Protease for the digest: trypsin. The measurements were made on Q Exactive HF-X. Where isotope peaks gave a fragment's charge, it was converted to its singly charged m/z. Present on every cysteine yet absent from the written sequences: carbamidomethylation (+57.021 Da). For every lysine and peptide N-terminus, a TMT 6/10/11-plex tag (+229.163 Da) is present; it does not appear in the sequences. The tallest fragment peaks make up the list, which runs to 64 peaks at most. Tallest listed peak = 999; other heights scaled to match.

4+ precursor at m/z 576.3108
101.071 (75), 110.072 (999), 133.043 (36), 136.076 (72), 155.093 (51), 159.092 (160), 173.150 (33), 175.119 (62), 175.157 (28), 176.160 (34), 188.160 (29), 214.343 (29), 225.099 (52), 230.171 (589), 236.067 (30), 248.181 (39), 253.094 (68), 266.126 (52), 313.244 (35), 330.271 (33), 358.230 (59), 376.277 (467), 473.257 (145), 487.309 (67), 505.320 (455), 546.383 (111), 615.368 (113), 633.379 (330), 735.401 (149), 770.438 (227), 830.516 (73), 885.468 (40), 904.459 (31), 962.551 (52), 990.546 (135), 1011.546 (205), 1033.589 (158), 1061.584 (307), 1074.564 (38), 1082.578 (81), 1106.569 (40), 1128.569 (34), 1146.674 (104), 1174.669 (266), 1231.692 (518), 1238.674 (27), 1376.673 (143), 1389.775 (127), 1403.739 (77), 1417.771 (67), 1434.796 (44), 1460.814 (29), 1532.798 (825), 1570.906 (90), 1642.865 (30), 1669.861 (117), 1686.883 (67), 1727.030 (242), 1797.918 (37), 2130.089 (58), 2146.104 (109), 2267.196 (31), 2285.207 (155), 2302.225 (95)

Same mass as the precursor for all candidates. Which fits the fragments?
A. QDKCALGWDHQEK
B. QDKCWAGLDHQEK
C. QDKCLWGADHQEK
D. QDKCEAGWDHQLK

A.

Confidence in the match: very high, 99%
Annotated peaks: y1 +K 376.28, y2 +E 505.32, y3 +Q 633.38, y4 +H 770.44, y5 +D 885.47, y7 +GW 1128.57, b1 +Q 358.23, b2 +D 473.26, b3 +K 830.52, b4 +C 990.55, b5 +A 1061.58, b6 +L 1174.67, b7 +G 1231.69, b8 +W 1417.77, b9 +D 1532.80, b10 +H 1669.86, b11 +Q 1797.92, y2-18 487.31, y3-18 615.37, a4 962.55, a5 1033.59, a6 1146.67, a8 1389.78, precursor 2302.23, int(DH-28) 225.10, int(DH) 253.09, int(HQ) 266.13, immonium Q 101.07, immonium H 110.07, immonium C(cam) 133.04, immonium W 159.09, cleaved tag 230.17